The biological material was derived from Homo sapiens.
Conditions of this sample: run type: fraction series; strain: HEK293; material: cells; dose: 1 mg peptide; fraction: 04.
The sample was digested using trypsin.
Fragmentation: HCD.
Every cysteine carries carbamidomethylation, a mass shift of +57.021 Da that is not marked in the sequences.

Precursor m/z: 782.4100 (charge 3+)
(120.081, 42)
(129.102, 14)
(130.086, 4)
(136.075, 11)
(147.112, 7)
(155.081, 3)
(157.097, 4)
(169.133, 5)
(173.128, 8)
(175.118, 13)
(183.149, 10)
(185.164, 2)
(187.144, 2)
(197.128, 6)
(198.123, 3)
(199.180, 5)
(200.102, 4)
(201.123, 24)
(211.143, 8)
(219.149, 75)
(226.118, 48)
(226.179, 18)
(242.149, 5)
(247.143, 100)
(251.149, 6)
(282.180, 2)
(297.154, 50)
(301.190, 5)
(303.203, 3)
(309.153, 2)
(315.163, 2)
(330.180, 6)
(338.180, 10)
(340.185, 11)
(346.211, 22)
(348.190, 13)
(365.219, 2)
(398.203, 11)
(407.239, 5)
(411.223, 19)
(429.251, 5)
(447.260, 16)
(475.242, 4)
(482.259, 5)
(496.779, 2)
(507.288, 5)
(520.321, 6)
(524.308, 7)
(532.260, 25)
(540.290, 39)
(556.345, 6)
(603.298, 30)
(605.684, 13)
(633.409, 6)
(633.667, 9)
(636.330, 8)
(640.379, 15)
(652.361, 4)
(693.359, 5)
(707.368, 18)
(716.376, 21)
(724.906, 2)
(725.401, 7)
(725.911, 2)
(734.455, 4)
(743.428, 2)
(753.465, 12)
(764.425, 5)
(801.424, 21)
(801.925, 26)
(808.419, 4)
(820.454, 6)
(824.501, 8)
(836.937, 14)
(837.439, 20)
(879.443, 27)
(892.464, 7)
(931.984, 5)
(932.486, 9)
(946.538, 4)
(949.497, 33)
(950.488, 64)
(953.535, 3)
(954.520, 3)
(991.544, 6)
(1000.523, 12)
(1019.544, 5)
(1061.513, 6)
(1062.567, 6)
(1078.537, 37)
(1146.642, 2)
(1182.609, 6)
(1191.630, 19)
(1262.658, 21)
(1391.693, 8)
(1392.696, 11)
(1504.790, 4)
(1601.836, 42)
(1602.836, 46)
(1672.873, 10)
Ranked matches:
1) VFVTPQAPLEAIQAYLAGHYR at M+1	75%
2) VFVTPQ(deam)APLEAIQAYLAGHYR	15%
Protein: E3 ubiquitin-protein ligase RNF213 (RNF213, Q63HN8)
Species: Homo sapiens
Observed mass: 2344.208 Da (M+1 peak)
Marked peaks, assuming the first: 120.08 imm F, 136.08 imm Y, 173.13 internal VT-CO, 175.12 y1, 183.15 internal PL-CO, 198.12 internal PQ-CO, 200.10 internal QA, 201.12 internal VT, 211.14 internal PL, 219.15 a2, 226.12 internal PQ, 242.15 internal IQ, 247.14 b2, 282.18 internal APL, 297.15 internal PQA, 330.18 internal FVT-H2O, 338.18 y2, 340.19 internal PLE, 346.21 b3, 348.19 internal FVT, 398.20 internal TPQA, 411.22 internal APLE, 429.25 b4-H2O, 447.26 b4, 475.24 y3, 507.29 internal PQAPL, 524.31 internal PLEAI, 532.26 y4, 603.30 y5, 636.33 internal PQAPLE, 652.36 internal PLEAIQ, 716.38 y6, 725.40 b7-H2O, 801.42 y14++, 801.93 y14++ iso1, 836.94 y15++, 837.44 y15++ iso1, 879.44 y7, 892.46 y16-NH3++, 949.50 y17++, 950.49 y8, 953.54 b9, 1061.51 y9-NH3, 1078.54 y9, 1191.63 y10, 1262.66 y11, 1391.69 y12, 1392.70 y12 iso1, 1504.79 y13, 1601.84 y14, 1602.84 y14 iso1, 1672.87 y15